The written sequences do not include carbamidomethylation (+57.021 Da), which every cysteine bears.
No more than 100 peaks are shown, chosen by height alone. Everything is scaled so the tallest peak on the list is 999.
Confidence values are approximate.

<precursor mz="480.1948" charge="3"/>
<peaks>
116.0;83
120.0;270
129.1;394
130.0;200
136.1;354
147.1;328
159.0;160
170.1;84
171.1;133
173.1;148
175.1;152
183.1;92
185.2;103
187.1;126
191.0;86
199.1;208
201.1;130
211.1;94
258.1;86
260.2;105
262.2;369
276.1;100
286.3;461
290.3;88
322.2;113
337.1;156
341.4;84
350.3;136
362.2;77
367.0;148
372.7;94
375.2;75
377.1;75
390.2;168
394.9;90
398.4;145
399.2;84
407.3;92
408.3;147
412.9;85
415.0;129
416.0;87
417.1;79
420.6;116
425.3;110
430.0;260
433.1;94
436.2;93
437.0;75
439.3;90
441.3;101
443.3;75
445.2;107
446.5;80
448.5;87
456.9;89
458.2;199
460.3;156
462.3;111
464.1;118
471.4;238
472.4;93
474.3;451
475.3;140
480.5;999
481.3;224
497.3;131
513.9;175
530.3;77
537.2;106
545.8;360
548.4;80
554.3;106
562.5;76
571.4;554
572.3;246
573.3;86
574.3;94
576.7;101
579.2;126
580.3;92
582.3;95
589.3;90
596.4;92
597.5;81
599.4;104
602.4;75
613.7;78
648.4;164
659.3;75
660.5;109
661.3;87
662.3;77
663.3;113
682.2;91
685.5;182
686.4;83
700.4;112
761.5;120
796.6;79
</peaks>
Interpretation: YWNDCEPPDSR
Match probability: 0.99
Mods: only the fixed ones | Molecular formula: C61H83N17O22S | Monoisotopic mass: 1437.5619 Da | Error: +0.4 ppm | Protein match: Histidine-rich glycoprotein (HRG, P04196) | Residues: 85-95 | Residues the ladder does not order: Y1-W2
Annotation: 136.1 [immonium Y], 159.0 [immonium W], 175.1 [y1+], 262.2 [y2+], 286.3 [y5++], 322.2 [a2+], 350.3 [b2+], 377.1 [y3+], 436.2 [a3+], 464.1 [b3+], 474.3 [y4+], 475.3 [y4+ iso1], 571.4 [y5+], 572.3 [y5+ iso1], 579.2 [b4+], 589.3 [b9++], 700.4 [y6+]

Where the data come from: The sample is from Homo sapiens. The enzyme used for digestion was trypsin. Note that the data were acquired on Orbitrap Fusion with HCD fragmentation. Expect fragment mass errors of up to 0.5 m/z.